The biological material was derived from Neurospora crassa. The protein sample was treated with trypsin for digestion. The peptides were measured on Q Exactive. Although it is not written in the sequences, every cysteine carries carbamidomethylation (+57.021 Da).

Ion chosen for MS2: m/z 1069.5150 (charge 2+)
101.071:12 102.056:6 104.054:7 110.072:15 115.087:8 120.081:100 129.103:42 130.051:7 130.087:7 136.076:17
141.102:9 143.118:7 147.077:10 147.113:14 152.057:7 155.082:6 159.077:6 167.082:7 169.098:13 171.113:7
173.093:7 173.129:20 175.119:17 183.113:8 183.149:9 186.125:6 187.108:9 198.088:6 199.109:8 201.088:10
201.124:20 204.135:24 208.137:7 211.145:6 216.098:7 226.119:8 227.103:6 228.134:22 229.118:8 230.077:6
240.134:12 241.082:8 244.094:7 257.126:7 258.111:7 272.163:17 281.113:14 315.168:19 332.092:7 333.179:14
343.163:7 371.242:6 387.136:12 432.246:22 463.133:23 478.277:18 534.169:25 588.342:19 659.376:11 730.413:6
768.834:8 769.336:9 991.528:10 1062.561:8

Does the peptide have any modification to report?
Negative.

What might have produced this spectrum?
INDTNGAGDAFAGGFAAGVVEGK (prob. 0.99)

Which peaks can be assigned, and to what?
imm E 102.056, imm F 120.081, y1-H2O 129.103, y1-NH3 130.087, y1 147.113, y2-H2O 186.125, y2-NH3 187.108, y2 204.135, b2 228.134, internal-AGD 244.094, a3 315.168, y3 333.179, b3 343.163, y4 432.246, y6 588.342, y7 659.376, y8 730.413, y11 991.528, y12 1062.561